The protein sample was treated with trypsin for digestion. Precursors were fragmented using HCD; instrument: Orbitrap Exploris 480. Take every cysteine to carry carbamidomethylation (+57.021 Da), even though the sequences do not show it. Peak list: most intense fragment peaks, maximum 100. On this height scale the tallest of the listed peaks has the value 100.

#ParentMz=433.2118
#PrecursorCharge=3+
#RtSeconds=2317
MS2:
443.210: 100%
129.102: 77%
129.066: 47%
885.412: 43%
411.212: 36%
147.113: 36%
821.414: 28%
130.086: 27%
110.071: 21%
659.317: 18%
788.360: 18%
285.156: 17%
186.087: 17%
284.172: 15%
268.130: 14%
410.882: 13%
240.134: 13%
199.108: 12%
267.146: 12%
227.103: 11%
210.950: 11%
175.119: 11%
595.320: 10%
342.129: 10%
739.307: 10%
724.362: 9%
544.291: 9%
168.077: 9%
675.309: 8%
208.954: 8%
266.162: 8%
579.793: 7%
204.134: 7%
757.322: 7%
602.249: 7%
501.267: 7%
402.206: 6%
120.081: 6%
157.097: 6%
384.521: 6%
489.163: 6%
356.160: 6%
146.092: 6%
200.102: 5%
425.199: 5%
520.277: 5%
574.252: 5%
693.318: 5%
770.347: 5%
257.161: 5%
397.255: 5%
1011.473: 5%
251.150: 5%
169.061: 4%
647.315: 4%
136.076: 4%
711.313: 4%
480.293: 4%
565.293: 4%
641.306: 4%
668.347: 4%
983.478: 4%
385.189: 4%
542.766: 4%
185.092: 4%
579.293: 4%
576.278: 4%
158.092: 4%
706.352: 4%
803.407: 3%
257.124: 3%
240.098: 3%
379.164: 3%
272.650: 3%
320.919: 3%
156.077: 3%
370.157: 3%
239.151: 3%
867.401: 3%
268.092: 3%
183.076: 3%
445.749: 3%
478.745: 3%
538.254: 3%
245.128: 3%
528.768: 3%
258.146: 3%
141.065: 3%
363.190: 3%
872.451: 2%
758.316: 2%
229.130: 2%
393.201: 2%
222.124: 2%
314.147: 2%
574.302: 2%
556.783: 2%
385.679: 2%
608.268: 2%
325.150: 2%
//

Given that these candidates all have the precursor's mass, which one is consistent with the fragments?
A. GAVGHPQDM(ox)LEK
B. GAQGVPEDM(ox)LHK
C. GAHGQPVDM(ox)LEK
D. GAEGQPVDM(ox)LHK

B, GAQGVPEDM(ox)LHK.

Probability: 99%
Fragment matches: 110.07: immonium H; 129.07: b_2; 129.10: y_1-H2O; 130.09: y_1-NH3; 147.11: y_1; 157.10: internal GV; 158.09: internal QG-CO; 186.09: internal QG; 199.11: internal PE-CO; 200.10: internal AQ; 227.10: internal PE; 229.13: a_3; 240.10: b_3-NH3; 251.15: internal LH; 257.12: b_3; 266.16: y_2-H2O; 267.15: y_2-NH3; 272.65: y_4^2+; 284.17: y_2; 285.16: internal QGV; 314.15: b_4; 342.13: internal PED; 385.68: y_6-H2O^2+; 397.26: y_3; 411.21: y_7-CH4SO^2+; 443.21: y_7^2+; 480.29: y_4-CH4SO; 489.16: internal PEDM(ox); 544.29: y_4; 576.28: y_10-H2O^2+; 595.32: y_5-CH4SO; 602.25: internal PEDM(ox)L; 641.31: y_5-H2O; 659.32: y_5; 724.36: y_6-CH4SO; 739.31: internal PEDM(ox)LH; 770.35: y_6-H2O; 788.36: y_6; 821.41: y_7-CH4SO; 867.40: y_7-H2O; 885.41: y_7